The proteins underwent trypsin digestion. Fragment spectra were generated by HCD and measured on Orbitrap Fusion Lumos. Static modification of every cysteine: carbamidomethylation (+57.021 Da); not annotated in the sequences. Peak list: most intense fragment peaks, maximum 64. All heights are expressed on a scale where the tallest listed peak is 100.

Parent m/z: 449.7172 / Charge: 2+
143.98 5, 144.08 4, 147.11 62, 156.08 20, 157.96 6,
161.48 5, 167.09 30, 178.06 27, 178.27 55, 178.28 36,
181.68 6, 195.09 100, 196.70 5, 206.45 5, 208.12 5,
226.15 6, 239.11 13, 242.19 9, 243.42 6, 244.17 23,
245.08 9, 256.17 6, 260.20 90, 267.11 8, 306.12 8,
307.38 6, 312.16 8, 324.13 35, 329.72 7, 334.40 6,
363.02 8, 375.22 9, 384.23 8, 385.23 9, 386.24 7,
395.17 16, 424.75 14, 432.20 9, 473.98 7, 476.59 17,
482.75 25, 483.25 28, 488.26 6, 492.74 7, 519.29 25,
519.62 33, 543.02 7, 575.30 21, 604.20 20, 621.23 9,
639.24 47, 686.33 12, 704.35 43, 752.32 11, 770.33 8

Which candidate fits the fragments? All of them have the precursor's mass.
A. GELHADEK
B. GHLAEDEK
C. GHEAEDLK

C = GHEAEDLK. b and y ions with a match: 2 for A, 4 for B and 10 for C.

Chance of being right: 0.99
Assignments: y1 147.11; a2 167.09; b2 195.09; HE-CO internal 239.11; y2-H2O 242.19; ED internal 245.08; y2 260.20; HE internal 267.11; b3-H2O 306.12; b3 324.13; y3 375.22; b4 395.17; y5 575.30; b6-H2O 621.23; b6 639.24; y6-H2O 686.33; y6 704.35; b7 752.32